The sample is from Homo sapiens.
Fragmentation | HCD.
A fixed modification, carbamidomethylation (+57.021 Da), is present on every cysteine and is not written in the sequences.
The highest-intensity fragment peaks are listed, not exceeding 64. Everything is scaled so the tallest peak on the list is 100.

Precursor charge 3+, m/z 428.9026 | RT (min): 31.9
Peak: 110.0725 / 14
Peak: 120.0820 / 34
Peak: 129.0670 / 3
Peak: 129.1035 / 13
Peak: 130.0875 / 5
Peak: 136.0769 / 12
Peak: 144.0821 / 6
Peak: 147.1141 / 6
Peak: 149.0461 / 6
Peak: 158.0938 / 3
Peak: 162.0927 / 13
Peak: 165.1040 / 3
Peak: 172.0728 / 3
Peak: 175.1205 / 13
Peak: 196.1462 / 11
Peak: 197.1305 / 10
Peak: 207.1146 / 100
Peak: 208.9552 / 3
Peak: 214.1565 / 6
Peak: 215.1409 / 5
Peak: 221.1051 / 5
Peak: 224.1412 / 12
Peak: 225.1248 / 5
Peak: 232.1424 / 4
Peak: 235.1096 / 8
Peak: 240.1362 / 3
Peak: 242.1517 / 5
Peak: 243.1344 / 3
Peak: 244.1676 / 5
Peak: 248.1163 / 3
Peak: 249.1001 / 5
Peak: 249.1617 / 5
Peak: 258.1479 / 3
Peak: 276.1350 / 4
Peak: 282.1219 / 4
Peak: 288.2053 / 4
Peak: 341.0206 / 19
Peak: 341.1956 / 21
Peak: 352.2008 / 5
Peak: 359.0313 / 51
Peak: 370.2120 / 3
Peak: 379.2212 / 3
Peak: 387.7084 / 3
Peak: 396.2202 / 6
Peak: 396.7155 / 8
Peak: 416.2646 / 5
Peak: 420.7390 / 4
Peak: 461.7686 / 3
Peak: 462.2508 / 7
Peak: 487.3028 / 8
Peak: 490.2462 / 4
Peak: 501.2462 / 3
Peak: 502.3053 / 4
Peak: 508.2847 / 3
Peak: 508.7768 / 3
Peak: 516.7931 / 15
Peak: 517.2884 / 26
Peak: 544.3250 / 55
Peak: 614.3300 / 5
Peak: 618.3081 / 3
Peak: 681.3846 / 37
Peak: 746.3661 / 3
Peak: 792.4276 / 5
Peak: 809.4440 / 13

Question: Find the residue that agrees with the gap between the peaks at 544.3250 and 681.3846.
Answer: Spacing 137.0596 -> histidine (H), residue mass 137.0589.

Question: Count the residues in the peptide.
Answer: Residues: 11.

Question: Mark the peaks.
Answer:
| m/z | ion |
|---|---|
| 110.0725 | immonium H |
| 120.0820 | immonium F |
| 129.0670 | internal GA |
| 158.0938 | y(1)-NH3 |
| 175.1205 | y(1) |
| 207.1146 | a(2) |
| 214.1565 | internal QL-CO |
| 235.1096 | b(2) |
| 242.1517 | internal QL |
| 276.1350 | internal FQ |
| 288.2053 | y(2) |
| 341.1956 | y(6)++ |
| 370.2120 | internal QLQ |
| 396.7155 | y(7)-NH3++ |
| 416.2646 | y(3) |
| 461.7686 | y(8)++ |
| 487.3028 | y(4) |
| 490.2462 | b(9)-H2O++ |
| 517.2884 | y(9)-NH3++ |
| 544.3250 | y(5) |
| 681.3846 | y(6) |
| 809.4440 | y(7) |

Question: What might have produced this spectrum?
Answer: SFQLQHGAQIR, 99%

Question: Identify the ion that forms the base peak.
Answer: m/z 207.1146 is due to a(2), that is, the first 2 residues (SF), charge 1+, minus CO.

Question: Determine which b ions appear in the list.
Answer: b2.

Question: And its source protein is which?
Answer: tRNA-uridine aminocarboxypropyltransferase 2 (DTWD2, Q8NBA8), residues 253 to 263.

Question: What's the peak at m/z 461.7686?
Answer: The ion y(8)++ accounts for m/z 461.7686: the last 8 residues (LQHGAQIR), charge 2+.